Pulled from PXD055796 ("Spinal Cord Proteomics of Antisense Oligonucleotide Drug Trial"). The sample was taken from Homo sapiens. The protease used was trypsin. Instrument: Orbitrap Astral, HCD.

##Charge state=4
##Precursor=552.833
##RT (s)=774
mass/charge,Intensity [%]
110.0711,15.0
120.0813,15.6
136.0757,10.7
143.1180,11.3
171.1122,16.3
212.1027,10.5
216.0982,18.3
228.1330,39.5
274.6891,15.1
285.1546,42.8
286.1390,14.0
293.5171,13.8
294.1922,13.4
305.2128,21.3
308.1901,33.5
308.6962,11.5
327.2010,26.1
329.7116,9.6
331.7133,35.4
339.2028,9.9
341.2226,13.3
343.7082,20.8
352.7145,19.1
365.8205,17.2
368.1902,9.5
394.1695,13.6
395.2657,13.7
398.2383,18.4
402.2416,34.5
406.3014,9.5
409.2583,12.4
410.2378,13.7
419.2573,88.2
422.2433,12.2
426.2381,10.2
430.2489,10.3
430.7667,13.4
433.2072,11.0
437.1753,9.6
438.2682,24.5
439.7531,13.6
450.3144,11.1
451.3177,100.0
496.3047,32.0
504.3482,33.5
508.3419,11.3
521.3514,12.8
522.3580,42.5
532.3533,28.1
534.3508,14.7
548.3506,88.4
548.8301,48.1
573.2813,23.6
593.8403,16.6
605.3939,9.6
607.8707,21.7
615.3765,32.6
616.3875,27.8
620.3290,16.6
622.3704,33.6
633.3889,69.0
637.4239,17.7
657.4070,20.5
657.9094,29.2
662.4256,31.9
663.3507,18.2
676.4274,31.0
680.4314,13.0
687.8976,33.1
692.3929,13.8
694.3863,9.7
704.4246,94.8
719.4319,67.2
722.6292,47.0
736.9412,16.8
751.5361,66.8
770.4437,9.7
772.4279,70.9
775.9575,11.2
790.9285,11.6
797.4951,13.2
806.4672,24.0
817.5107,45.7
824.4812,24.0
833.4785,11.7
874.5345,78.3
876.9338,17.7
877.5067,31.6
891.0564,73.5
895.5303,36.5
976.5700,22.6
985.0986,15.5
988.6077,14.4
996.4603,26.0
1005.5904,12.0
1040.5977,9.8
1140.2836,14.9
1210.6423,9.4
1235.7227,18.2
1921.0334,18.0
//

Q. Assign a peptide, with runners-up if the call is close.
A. (tmtpro)-NLTALGLNLVASGGTAK(tmtpro) [confident]

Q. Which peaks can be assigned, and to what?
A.
mz,ion
216.0982,internal-ASG
285.1546,internal-GLN
305.2128,intact tag
327.2010,internal-NLV
331.7133,y_4-H2O 2+
398.2383,internal-LGLN
419.2573,b_1
439.7531,y_7-NH3 2+
451.3177,y_1
504.3482,a_2
522.3580,y_2
605.3939,a_3
615.3765,b_3-H2O
633.3889,b_3
676.4274,a_4
680.4314,y_4
687.8976,y_12-NH3 2+
704.4246,b_4
719.4319,y_5-H2O
806.4672,y_6-H2O
817.5107,b_5
824.4812,y_6
874.5345,b_6
877.5067,y_7-H2O
976.5700,y_8-H2O

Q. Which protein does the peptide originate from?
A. Bifunctional purine biosynthesis protein ATIC (ATIC, P31939), residues 23 to 39.